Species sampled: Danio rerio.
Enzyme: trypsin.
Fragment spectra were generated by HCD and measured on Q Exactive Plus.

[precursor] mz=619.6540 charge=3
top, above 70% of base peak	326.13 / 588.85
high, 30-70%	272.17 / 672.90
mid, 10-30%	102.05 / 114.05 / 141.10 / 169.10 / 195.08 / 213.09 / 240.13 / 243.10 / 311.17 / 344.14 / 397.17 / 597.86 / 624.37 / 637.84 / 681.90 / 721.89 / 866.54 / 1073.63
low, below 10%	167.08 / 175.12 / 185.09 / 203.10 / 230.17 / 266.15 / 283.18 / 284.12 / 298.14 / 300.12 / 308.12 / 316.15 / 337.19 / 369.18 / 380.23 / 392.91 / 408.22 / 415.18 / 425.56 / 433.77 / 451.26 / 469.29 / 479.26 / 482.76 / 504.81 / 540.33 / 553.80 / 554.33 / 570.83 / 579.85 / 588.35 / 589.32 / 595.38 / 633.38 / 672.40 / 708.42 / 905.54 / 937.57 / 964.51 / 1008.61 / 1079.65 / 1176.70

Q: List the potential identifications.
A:
- (ac)-AETAPAPAAAPAK(tmt)S(ph)PR 99%

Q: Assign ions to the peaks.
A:
Imm-E	102.05
b1	114.05
internal AP-CO	141.10
internal AP	169.10
y1	175.12
whole tag	230.17
internal APA	240.13
b2	243.10
internal PAP	266.15
y2	272.17
internal APAA	311.17
a3	316.15
b3-H2O	326.13
internal APAP	337.19
b3	344.14
b4-H2O	397.17
internal PAPAA	408.22
b4	415.18
y6-H3PO4²⁺	433.77
y7-H3PO4²⁺	469.29
internal PAPAAA	479.26
y6²⁺	482.76
y8-H3PO4²⁺	504.81
y9-H3PO4²⁺	540.33
y8²⁺	553.80
y10-H3PO4²⁺	588.85
y9²⁺	589.32
y11-H3PO4²⁺	624.37
y10²⁺	637.84
y12-H3PO4²⁺	672.90
y13-H3PO4²⁺	708.42
y12²⁺	721.89
y6-H3PO4	866.54
y7-H3PO4	937.57
y6	964.51
y8-H3PO4	1008.61
y9-H3PO4	1079.65
y10-H3PO4	1176.70

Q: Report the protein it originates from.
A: Histone H1 (histh1l1, Q568D0), residues 2 to 17.

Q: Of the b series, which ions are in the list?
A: b1, b2, b3 and b4.